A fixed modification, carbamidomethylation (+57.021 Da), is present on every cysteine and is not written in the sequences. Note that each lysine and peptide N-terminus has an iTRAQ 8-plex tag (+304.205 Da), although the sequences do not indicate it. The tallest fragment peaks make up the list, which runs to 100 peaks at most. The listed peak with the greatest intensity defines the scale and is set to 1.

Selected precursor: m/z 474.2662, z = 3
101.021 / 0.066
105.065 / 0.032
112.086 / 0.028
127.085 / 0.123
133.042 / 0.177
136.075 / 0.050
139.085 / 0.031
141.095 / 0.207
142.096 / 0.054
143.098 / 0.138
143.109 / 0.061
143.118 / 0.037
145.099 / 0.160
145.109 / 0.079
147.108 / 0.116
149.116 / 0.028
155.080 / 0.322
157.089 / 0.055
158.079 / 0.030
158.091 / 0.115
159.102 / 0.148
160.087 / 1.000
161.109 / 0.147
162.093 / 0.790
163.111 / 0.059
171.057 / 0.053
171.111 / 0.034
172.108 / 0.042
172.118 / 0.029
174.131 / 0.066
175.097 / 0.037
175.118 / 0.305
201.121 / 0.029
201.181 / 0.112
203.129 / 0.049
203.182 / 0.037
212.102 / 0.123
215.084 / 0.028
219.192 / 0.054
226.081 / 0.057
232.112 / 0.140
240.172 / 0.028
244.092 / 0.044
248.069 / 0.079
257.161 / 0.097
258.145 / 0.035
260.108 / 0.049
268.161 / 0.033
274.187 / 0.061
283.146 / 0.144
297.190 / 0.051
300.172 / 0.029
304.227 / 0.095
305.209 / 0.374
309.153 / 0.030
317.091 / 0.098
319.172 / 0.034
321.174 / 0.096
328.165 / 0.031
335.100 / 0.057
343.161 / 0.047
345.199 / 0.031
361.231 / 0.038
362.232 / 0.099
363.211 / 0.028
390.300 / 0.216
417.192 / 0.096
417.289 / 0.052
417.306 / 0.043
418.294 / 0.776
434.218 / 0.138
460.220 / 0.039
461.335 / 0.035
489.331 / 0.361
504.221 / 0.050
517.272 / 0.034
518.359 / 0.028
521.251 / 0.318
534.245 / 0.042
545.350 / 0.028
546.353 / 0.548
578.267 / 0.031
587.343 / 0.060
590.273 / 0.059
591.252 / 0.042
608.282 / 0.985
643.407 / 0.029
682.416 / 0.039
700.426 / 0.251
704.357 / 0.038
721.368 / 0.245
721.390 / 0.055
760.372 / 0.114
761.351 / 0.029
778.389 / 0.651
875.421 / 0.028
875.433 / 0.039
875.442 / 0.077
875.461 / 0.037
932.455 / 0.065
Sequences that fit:
- IAGPGLSSCVR 0.99
PTMs: only the fixed ones; Elemental formula: C53[13C]7H105N18[15N]O18S; Calculated monoisotopic mass: 1419.7811 Da; Cleavages seen: 10 of 10; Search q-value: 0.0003; Protein match: Filamin-B (Flnb, Q80X90); Order taken from the database: none
Labelled peaks: 112.086 [imm R-NH3], 133.042 [imm C(cam)], 143.118 [GL-CO internal], 155.080 [GP internal], 158.091 [y(1)-NH3], 171.111 [GL internal], 175.118 [y(1)], 201.121 [LS internal], 212.102 [GPG internal], 232.112 [CV-CO internal], 248.069 [SC internal], 257.161 [y(2)-NH3], 258.145 [GLS internal], 260.108 [CV internal], 274.187 [y(2)], 305.209 [intact tag], 317.091 [SSC-H2O internal], 335.100 [SSC internal], 390.300 [a(1)], 417.192 [y(3)-NH3], 418.294 [b(1)], 434.218 [y(3)], 461.335 [a(2)], 489.331 [b(2)], 504.221 [y(4)-NH3], 518.359 [a(3)], 521.251 [y(4)], 546.353 [b(3)], 590.273 [y(5)-H2O], 591.252 [y(5)-NH3], 608.282 [y(5)], 643.407 [b(4)], 682.416 [b(5)-H2O], 700.426 [b(5)], 721.368 [y(6)], 760.372 [y(7)-H2O], 761.351 [y(7)-NH3], 778.389 [y(7)], 875.442 [y(8)], 932.455 [y(9)]

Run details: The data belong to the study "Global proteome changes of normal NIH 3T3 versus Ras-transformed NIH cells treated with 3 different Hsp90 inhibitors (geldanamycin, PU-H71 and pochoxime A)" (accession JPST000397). Sample species: Mus musculus. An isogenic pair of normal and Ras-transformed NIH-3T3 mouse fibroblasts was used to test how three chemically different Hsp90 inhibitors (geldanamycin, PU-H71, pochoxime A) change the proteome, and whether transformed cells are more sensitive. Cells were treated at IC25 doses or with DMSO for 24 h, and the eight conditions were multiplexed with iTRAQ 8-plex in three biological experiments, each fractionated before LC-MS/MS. Sample details: material: cultured fibroblast cells; time: 24 h treatment; medium: DMEM with 10% fetal bovine serum; mixed in run: normal NIH-3T3 and Ras-transformed NIH-3T3 cells treated with vehicle (DMSO), geldanamycin, PU-H71 or pochoxime A. Digested with trypsin. Mass spectrometer: TripleTOF 5600.